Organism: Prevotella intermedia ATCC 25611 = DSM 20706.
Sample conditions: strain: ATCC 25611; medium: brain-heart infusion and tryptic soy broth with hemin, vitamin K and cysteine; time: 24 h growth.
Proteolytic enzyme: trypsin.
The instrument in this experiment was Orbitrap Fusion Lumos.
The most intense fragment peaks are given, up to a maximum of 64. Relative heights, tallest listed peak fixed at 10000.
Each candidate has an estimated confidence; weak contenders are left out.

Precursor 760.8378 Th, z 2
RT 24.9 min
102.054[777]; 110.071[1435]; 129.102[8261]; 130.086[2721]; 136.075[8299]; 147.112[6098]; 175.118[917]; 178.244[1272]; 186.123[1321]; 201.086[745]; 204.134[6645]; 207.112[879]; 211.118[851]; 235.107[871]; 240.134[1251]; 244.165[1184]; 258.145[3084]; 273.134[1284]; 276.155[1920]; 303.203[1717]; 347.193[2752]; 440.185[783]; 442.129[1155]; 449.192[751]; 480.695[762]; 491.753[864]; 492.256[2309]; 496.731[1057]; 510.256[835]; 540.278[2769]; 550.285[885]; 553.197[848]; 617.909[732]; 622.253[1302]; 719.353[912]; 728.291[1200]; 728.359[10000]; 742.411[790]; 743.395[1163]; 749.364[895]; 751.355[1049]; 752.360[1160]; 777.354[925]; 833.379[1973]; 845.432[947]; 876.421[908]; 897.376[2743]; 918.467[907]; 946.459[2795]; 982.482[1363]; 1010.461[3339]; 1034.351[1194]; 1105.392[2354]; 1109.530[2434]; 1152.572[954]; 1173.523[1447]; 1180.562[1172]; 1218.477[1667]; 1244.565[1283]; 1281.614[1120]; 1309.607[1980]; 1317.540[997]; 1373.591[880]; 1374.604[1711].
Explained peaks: 147.112 -> y1 +K, 204.134 -> y2 +G, 303.203 -> y3 +V, 845.432 -> y8, 982.482 -> y9 +H, 491.753 -> y9^2, 540.278 -> y10^2 +P, 442.129 -> b3 +YM(diox)D, 1034.351 -> b8, 1105.392 -> b9 +A, 553.197 -> b9^2, 1218.477 -> b10 +L, 1317.540 -> b11 +V, 129.102 -> y1-H2O, 130.086 -> y1-NH3, 186.123 -> y2-H2O, 102.054 -> imm(E), 110.071 -> imm(H), 136.075 -> imm(Y)
Likeliest peptide: YM(diox)DPHNDEALVGK
ID confidence: probable
Modifications: dioxidation on M2; Precursor mass error: -0.2 ppm; Share of listed intensity explained: 42%; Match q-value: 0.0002; Protein match: Leucine--tRNA ligase (leuS, A0A2M8MBA4); Precursor neutral mass: 1519.661 Da